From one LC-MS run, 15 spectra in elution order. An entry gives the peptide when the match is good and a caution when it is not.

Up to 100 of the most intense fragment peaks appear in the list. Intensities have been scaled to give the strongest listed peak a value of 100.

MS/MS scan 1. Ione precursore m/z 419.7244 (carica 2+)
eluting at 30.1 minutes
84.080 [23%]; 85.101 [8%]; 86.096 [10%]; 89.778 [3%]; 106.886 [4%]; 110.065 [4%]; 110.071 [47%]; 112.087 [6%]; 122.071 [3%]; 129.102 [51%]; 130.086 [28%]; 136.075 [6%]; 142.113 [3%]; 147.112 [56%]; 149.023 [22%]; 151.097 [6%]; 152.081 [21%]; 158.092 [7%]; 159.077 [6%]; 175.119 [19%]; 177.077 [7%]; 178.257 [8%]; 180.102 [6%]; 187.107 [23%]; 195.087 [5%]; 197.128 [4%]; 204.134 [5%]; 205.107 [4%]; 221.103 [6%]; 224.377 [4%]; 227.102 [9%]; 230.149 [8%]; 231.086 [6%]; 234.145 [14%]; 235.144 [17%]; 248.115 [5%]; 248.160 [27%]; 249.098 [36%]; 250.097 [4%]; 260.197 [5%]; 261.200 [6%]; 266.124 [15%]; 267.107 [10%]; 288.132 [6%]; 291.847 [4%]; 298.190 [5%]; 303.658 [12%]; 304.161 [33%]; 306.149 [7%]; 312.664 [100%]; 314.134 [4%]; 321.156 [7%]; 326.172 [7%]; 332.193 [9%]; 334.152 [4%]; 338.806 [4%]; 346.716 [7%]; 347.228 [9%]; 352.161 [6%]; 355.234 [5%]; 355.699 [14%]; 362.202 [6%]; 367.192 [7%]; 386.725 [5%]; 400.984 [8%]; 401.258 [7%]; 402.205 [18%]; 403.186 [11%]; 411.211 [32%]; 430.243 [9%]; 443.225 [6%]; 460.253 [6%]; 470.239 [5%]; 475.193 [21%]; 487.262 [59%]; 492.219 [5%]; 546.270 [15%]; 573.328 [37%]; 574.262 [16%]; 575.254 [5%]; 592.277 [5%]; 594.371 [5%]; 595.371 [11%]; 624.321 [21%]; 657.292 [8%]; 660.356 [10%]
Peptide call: unknown

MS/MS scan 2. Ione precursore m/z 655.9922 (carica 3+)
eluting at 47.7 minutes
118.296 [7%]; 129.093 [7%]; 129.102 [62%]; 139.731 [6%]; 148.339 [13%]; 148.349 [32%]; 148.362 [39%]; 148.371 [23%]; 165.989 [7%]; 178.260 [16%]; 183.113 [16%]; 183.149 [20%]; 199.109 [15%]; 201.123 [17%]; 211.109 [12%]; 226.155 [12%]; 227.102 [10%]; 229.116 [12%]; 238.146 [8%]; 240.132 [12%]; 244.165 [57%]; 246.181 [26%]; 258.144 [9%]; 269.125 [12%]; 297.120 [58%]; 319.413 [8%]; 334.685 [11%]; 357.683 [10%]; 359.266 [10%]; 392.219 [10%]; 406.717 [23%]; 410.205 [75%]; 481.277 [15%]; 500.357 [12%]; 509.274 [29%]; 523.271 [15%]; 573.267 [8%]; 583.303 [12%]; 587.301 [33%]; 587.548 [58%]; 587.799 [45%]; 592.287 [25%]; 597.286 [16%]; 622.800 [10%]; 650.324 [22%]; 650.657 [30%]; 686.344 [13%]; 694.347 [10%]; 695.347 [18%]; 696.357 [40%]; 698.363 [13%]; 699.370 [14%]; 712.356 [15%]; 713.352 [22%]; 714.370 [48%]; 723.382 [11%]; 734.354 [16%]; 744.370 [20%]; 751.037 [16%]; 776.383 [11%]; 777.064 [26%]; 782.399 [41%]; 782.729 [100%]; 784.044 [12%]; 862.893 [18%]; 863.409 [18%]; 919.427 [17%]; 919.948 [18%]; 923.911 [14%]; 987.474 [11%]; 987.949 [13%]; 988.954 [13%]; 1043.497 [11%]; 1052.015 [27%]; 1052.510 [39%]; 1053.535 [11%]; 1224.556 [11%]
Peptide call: KLEENKEEENSLSTTSK
Estimated probability: 85%
Alternative assignments: other [15%]
Matched peaks:
129.102  y1-H2O
523.271  y5
597.286  b5-NH3
723.382  y7
862.893  y15 2+
919.427  y16 2+
1224.556  y11

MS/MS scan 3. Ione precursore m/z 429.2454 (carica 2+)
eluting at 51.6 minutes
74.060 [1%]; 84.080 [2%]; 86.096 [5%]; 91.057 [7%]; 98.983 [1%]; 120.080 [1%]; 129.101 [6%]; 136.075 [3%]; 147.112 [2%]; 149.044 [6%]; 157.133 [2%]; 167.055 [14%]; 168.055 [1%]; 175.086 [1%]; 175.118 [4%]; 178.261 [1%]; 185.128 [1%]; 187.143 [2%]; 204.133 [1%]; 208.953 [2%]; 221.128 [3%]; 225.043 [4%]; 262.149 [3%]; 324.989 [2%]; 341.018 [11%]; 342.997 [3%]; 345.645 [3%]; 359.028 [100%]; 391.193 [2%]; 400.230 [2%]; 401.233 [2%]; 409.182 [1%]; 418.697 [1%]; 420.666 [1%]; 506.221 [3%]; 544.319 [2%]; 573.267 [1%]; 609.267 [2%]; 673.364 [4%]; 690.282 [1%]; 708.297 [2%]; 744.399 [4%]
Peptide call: LAEQQLR
Estimated probability: 65%
Alternative assignments: other [35%]
Matched peaks:
86.096  immonium L/I
157.133  a2
175.118  y1
185.128  b2
544.319  y4
673.364  y5
744.399  y6

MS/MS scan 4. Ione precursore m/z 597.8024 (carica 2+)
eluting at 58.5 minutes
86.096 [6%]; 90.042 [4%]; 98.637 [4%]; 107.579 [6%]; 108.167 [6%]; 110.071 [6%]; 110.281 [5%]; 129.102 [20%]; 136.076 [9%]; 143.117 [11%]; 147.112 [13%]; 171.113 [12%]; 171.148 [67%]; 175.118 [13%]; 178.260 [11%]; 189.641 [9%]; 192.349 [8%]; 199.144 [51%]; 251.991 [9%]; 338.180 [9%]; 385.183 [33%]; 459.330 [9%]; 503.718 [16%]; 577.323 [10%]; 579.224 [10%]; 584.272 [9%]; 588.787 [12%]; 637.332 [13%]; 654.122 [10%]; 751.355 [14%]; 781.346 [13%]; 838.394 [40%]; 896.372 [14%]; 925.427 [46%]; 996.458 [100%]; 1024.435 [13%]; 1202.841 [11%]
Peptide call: VVASSC[+71.0371]ATMVR
Estimated probability: 90%
Matched peaks:
143.117  internal-VA-CO
171.113  internal-VA
171.148  a2
175.118  y1
199.144  b2
577.323  y5
588.787  precursor-H2O 2+
751.355  y6
838.394  y7
925.427  y8
996.458  y9

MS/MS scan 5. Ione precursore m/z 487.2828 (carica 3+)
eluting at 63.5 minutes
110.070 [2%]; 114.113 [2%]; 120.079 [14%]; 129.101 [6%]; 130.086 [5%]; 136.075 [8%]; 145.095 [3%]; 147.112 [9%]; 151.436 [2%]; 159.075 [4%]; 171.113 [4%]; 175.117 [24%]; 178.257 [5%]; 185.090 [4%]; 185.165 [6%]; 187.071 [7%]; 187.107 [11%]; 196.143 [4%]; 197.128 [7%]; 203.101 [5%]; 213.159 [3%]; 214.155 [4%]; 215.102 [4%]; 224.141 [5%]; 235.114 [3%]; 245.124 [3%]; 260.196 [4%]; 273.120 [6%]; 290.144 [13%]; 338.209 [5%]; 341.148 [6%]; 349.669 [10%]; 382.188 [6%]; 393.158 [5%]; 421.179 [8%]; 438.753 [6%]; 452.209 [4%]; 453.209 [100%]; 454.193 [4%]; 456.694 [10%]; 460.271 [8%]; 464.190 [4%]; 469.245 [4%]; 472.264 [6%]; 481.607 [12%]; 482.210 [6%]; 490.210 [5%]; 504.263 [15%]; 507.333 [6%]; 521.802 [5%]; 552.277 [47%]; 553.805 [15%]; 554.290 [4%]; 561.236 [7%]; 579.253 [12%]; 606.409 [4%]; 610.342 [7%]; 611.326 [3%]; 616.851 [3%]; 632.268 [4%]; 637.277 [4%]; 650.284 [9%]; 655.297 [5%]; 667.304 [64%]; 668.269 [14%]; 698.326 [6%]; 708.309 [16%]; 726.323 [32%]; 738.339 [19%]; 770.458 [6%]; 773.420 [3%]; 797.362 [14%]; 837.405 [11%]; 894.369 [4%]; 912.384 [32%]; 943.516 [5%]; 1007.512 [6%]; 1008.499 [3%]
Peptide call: no confident match

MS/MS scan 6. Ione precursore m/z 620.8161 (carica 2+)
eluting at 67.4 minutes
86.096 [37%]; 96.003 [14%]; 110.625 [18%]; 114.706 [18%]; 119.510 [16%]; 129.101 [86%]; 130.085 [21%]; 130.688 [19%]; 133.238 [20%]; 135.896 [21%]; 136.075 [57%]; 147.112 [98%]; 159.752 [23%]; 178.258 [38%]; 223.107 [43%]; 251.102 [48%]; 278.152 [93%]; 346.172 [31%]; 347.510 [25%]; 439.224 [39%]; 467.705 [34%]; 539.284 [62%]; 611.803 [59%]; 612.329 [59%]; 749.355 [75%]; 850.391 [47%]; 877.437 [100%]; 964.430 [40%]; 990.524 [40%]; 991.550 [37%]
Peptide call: YSLKDNEIMK
Estimated probability: 99%
Matched peaks:
86.096  immonium L/I
129.101  y1-H2O
130.085  y1-NH3
136.075  immonium Y
147.112  y1
223.107  a2
251.102  b2
278.152  y2
346.172  b3-H2O
439.224  y7 2+
539.284  y9 2+
611.803  precursor-H2O 2+
850.391  b7
877.437  y7
990.524  y8

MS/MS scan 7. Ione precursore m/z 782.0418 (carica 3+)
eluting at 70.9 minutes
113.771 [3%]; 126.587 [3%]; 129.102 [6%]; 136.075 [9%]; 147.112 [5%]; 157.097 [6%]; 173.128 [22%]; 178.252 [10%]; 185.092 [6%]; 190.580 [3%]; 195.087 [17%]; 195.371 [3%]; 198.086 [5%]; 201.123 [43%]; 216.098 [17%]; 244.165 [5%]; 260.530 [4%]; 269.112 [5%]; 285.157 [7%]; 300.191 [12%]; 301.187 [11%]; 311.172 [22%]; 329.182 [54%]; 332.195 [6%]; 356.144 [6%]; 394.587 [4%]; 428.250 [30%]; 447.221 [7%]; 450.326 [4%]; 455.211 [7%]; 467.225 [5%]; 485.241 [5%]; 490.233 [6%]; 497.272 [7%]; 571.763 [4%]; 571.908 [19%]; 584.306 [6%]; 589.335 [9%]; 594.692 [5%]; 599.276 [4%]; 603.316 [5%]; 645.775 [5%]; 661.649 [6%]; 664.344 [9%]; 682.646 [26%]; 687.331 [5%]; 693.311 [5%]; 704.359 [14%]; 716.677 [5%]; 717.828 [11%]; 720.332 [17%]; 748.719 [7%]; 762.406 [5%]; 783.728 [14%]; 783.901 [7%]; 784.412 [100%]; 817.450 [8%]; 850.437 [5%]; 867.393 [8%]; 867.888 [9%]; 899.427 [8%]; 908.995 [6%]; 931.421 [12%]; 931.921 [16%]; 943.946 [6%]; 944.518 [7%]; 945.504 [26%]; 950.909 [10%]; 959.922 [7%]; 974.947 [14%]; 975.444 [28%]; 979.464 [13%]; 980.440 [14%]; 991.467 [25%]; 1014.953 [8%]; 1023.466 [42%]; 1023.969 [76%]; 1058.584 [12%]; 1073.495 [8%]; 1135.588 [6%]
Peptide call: unknown

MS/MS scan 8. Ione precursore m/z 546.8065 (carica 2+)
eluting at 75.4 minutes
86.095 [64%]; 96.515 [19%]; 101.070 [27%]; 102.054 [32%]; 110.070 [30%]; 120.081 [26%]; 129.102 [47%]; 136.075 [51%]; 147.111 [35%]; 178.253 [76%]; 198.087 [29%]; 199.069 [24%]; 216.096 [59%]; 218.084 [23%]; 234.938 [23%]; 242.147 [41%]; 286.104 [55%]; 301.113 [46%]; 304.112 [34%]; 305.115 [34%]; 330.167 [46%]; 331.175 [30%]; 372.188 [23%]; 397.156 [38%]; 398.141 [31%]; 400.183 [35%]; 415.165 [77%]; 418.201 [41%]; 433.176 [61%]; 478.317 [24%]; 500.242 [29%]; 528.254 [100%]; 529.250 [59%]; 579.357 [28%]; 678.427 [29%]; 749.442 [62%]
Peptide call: AGSQAVTFAIK
Estimated probability: 80%
Alternative assignments: other [20%]
Matched peaks:
86.095  immonium L/I
101.070  a2
120.081  immonium F
129.102  y1-H2O
147.111  y1
198.087  b3-H2O
216.096  b3
579.357  y5
678.427  y6
749.442  y7

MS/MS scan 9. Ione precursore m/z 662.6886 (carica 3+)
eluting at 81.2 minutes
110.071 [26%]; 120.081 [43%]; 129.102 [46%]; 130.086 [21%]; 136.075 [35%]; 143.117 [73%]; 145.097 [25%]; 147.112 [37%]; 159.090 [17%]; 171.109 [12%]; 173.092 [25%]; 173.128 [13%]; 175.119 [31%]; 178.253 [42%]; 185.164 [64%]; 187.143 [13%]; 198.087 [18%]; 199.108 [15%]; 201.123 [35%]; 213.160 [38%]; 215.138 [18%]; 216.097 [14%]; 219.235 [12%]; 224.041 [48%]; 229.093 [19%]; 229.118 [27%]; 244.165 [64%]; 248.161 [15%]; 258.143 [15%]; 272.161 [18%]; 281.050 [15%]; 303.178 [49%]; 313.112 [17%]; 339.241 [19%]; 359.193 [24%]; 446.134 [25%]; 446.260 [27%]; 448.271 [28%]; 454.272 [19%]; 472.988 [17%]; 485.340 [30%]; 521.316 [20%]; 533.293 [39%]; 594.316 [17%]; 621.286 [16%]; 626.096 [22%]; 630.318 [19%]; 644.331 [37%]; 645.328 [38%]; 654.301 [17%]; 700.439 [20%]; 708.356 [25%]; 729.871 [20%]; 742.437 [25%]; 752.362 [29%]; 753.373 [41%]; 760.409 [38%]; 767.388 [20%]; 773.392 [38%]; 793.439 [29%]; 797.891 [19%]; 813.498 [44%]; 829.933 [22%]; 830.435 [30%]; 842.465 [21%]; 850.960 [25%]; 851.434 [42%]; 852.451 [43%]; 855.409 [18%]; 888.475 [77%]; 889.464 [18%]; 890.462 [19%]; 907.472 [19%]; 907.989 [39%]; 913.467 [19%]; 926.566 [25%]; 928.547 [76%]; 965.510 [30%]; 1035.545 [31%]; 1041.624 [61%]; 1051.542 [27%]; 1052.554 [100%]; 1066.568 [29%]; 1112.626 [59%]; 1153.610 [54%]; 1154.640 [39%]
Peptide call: ATNNNDTTILDLNTPLKK
Estimated probability: 90%
Matched peaks:
129.102  y1-H2O
130.086  y1-NH3
145.097  a2
147.112  y1
173.092  b2
485.340  y4
521.316  y9 2+
700.439  y6
793.439  y14 2+
907.472  y16 2+
928.547  y8
1041.624  y9

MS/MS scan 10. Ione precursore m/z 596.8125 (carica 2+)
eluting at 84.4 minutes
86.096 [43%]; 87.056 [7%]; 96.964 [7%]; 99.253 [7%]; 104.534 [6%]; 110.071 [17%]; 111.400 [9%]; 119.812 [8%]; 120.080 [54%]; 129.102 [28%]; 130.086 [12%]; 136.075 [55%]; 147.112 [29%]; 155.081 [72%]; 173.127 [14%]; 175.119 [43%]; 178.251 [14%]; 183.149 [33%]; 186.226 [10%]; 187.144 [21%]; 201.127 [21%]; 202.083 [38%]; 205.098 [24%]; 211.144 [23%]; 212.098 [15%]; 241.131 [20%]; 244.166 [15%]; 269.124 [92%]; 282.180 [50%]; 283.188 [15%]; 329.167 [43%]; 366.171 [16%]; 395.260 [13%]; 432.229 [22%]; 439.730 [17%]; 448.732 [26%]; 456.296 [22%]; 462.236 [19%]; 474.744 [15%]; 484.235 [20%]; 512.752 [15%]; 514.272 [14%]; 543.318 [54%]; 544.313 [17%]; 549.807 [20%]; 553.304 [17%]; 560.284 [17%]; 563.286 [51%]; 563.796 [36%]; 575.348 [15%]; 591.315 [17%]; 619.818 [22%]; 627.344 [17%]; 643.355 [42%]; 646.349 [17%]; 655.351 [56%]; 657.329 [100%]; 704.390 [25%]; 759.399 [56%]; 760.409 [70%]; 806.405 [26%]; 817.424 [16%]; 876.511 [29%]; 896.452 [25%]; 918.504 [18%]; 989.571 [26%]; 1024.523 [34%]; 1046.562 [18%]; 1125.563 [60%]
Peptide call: unidentified

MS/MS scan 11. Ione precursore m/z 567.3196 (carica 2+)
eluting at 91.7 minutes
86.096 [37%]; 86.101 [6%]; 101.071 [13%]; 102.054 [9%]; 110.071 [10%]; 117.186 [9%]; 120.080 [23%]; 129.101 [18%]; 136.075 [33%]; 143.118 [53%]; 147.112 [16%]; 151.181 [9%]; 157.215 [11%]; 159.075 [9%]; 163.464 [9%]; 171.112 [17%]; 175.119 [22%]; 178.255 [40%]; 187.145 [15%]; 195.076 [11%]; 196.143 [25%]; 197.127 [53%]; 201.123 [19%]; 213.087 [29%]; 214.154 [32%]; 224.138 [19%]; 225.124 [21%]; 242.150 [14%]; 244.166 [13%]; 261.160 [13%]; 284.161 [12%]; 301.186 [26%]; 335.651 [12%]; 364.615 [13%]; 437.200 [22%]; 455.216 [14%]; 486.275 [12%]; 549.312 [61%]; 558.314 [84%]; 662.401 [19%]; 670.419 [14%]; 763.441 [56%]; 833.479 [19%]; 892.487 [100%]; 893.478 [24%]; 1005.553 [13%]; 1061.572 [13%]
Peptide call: QIETINFLR
Estimated probability: 98%
Matched peaks:
86.096  immonium L/I
101.071  a1
102.054  immonium E
120.080  immonium F
175.119  y1
214.154  a2
224.138  b2-H2O
225.124  b2-NH3
242.150  b2
261.160  internal-FL
455.216  b4-NH3
549.312  y4
558.314  precursor-H2O 2+
662.401  y5
763.441  y6
892.487  y7

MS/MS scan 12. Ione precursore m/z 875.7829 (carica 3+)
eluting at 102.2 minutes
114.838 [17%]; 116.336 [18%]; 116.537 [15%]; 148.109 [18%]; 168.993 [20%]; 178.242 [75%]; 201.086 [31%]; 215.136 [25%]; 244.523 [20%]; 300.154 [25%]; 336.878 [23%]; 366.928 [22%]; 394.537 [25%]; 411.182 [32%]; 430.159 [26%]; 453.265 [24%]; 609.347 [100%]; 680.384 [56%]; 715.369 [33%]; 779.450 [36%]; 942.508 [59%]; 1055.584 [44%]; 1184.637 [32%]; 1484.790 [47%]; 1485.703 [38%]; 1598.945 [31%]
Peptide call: no peptide assigned

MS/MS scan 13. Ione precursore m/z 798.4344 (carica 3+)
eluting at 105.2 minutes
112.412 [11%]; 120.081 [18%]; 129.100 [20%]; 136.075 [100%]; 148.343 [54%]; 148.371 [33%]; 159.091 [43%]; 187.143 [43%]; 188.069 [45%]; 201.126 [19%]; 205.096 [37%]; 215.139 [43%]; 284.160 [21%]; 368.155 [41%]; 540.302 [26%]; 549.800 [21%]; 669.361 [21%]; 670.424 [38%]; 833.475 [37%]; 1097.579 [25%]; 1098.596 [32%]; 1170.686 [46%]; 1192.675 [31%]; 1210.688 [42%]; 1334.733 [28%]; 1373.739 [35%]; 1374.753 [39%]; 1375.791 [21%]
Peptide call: no peptide assigned

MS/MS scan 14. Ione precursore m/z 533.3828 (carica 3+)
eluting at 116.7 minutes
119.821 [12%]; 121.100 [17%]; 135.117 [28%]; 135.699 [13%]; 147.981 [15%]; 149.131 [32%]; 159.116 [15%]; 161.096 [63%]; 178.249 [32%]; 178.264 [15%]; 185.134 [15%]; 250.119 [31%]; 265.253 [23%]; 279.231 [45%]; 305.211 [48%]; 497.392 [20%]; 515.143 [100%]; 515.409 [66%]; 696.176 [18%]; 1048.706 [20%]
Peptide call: unidentified

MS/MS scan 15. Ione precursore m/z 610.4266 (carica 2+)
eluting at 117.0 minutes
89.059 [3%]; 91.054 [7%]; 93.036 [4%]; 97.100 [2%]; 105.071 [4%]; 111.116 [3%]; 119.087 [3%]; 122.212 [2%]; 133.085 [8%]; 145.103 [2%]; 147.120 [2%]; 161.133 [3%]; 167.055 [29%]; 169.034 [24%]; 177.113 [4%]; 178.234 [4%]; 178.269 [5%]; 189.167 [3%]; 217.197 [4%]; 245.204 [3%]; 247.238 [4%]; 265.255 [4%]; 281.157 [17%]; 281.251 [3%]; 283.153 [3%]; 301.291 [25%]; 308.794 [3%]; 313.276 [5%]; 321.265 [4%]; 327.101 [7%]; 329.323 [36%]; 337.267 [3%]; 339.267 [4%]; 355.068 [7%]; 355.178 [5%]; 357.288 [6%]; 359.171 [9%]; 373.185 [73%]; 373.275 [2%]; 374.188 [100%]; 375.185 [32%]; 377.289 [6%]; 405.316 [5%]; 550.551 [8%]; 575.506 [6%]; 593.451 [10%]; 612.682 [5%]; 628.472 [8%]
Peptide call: not identified

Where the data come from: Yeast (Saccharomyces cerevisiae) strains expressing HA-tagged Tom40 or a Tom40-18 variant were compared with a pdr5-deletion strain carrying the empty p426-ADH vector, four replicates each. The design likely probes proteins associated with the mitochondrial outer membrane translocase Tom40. Sample conditions: organism: Saccharomyces cerevisiae. The peptides come from proteins digested with trypsin. Tandem mass spectra were obtained by HCD.